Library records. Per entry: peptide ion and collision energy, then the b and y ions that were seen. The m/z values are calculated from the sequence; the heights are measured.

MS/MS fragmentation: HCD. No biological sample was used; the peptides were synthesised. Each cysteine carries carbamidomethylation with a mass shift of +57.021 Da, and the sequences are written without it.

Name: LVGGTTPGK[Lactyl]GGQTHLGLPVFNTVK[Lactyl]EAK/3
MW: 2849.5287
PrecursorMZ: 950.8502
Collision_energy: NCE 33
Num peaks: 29
147.113 59 y1
213.160 279 b2
218.150 95 y2
270.181 68 b3
327.203 75 b4
347.193 81 y3
428.250 54 b5
529.298 71 b6
547.309 356 y4
602.832 96 y10^2+
646.377 85 y5
747.425 94 y6
861.468 113 y7
984.531 120 y18^2+
1008.536 268 y8
1084.589 46 y19^2+
1107.604 58 y9
1113.100 68 y20^2+
1152.621 81 b23^2+
1161.626 999 y21^2+
1204.657 922 y10
1212.150 145 y22^2+
1262.674 33 y23^2+
1291.185 31 y24^2+
1317.741 73 y11
1319.695 240 y25^2+
1374.763 361 y12
1487.847 145 y13
1624.906 43 y14

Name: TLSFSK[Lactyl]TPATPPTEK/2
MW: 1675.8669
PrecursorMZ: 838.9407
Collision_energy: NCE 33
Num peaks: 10
147.113 18 y1
215.139 9 b2
276.155 8 y2
302.171 10 b3
536.271 8 b5
571.309 7 y5
672.356 4 y6
743.393 12 y7
840.446 999 y8
1203.626 6 b11

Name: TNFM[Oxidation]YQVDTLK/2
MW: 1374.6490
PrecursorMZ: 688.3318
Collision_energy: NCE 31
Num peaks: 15
147.113 401 y1
216.098 999 b2
260.197 156 y2
361.245 215 y3
363.166 269 b3
476.271 306 y4
507.252 18 y8^2+
510.202 35 b4
575.340 130 y5
703.398 223 y6
866.462 551 y7
900.392 28 b7
1013.497 277 y8
1160.566 136 y9
1274.609 10 y10

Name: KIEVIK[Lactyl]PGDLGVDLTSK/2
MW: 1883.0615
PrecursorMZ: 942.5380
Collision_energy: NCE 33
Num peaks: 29
147.113 47 y1
234.145 96 y2
242.186 28 b2
335.193 94 y3
371.229 74 b3
448.277 89 y4
470.297 147 b4
563.304 100 y5
583.381 142 b5
651.351 19 y12^2+
662.372 27 y6
719.393 83 y7
783.497 299 b6
832.477 149 y8
880.550 10 b7
947.504 23 y9
1004.526 91 y10
1052.599 45 b9
1101.579 999 y11
1165.683 16 b10
1222.704 25 b11
1301.695 267 y12
1321.773 25 b12
1414.779 129 y13
1436.800 44 b13
1513.847 57 y14
1549.884 17 b14
1642.890 46 y15
1755.974 14 y16

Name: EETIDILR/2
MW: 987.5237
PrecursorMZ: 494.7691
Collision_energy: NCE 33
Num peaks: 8
175.119 297 y1
259.092 72 b2
288.203 185 y2
401.287 286 y3
516.314 999 y4
629.398 286 y5
730.446 423 y6
859.488 25 y7

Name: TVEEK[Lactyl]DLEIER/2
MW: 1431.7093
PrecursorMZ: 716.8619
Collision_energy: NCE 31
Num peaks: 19
175.119 922 y1
201.123 964 b2
304.162 185 y2
330.166 312 b3
417.246 267 y3
459.209 184 b4
487.761 94 y7^2+
546.288 466 y4
616.804 16 y9^2+
629.806 73 b10^2+
659.372 299 y5
666.338 27 y10^2+
774.352 43 b6
774.399 382 y6
974.515 445 y7
1016.478 55 b8
1103.558 430 y8
1232.600 999 y9
1331.669 35 y10

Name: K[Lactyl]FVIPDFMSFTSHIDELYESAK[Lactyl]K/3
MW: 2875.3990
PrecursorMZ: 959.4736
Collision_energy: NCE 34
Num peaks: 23
147.113 77 y1
347.229 254 y2
348.192 732 b2
418.266 89 y3
447.260 999 b3
505.298 162 y4
560.344 31 b4
634.341 87 y5
702.854 25 y11^2+
797.404 106 y6
910.488 39 y7
979.464 27 y16^2+
1039.531 51 y8
1040.508 41 b17^2+
1052.998 36 y17^2+
1154.558 91 y9
1159.038 92 y19^2+
1267.642 88 y10
1404.701 90 y11
1472.713 25 b12
1491.733 66 y12
1592.780 50 y13
1739.849 36 y14

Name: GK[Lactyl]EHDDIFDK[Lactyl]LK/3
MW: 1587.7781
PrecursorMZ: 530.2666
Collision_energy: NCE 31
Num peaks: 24
147.113 612 y1
258.145 160 b2
260.197 510 y2
262.627 10 b4^2+
320.140 20 b5^2+
361.708 198 y5^2+
377.654 417 b6^2+
387.187 33 b3
460.313 466 y3
507.730 11 b8^2+
524.246 92 b4
565.243 13 b9^2+
575.340 999 y4
601.806 82 y9^2+
639.273 63 b5
666.328 82 y10^2+
722.408 939 y5
754.300 775 b6
835.492 103 y6
867.384 424 b7
950.519 65 y7
1014.453 3 b8
1065.546 41 y8
1129.480 38 b9

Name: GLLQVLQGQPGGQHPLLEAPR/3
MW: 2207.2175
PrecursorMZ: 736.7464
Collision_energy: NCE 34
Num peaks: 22
171.113 123 b2
175.119 138 y1
272.172 125 y2
284.197 195 b3
343.209 166 y3
398.240 116 y7^2+
412.255 111 b4
466.769 38 y8^2+
472.251 94 y4
511.324 70 b5
585.336 67 y5
587.820 37 y11^2+
636.346 999 y12^2+
728.886 172 y14^2+
795.472 700 y7
849.458 164 y16^2+
932.531 280 y8
933.515 100 b18^2+
1117.611 50 y10
1174.633 98 y11
1271.686 795 y12
1456.766 88 y14

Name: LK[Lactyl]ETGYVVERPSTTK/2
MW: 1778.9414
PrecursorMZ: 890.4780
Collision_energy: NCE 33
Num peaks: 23
147.113 83 y1
248.160 45 y2
314.207 697 b2
349.208 32 y3
443.250 342 b3
533.293 146 y5
544.298 31 b4
601.319 32 b5
669.357 86 y12^2+
689.394 166 y6
733.878 129 y13^2+
764.383 52 b6
818.437 248 y7
833.936 274 y14^2+
863.451 38 b7
917.505 560 y8
1016.573 443 y9
1179.637 235 y10
1236.658 610 y11
1247.663 68 b10
1337.706 630 y12
1431.748 49 b12
1466.749 999 y13

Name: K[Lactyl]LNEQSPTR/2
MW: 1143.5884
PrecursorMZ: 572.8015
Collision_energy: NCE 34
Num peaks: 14
175.119 44 y1
276.167 9 y2
314.207 111 b2
373.219 124 y3
428.250 81 b3
460.251 169 y4
472.743 2 y8^2+
557.293 30 b4
588.310 172 y5
685.352 7 b5
717.353 178 y6
772.384 5 b6
831.396 999 y7
944.480 271 y8